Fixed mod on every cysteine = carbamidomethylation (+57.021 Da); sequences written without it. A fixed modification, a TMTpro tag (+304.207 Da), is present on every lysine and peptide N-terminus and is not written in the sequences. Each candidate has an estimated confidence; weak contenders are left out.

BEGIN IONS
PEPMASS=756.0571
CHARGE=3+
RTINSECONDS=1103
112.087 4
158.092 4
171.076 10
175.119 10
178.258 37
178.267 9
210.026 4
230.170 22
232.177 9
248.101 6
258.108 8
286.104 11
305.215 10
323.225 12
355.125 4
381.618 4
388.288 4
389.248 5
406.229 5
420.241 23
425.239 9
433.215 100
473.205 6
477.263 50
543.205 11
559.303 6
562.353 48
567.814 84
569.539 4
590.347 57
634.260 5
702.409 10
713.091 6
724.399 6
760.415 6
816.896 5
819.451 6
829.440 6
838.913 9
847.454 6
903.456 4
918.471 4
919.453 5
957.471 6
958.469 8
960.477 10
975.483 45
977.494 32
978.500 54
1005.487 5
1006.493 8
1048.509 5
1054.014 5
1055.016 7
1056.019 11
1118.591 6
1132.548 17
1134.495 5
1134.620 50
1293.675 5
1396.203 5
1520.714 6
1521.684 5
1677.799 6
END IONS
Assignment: DGIP[Oxidation]GSP[Oxidation]GDPGKDGGSGR [favoured]
Precursor neutral mass: 2265.149 Da
Ion assignments:
mz,ion
433.22,y5
567.81,y9^2
590.35,b3
477.26,b2
1134.62,y9
562.35,a3
420.24,b1
1132.55,b9
543.21,P[Oxidation]GSP[Oxidation]GD internal
286.10,P[Oxidation]GD internal
305.22,cleaved tag
171.08,P[Oxidation]G internal
175.12,y1
702.41,DPGK internal
838.91,y15^2
258.11,P[Oxidation]GS internal
819.45,a6
847.45,b6
760.42,b5
829.44,b6-18
559.30,y9-17^2
158.09,y1-17
112.09,Imm-R-17

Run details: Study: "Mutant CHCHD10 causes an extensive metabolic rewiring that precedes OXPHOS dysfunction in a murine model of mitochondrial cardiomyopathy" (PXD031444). This sample is of Mus musculus origin. The digestion used trypsin. Mass spectrometer Orbitrap Fusion Lumos, fragmentation HCD.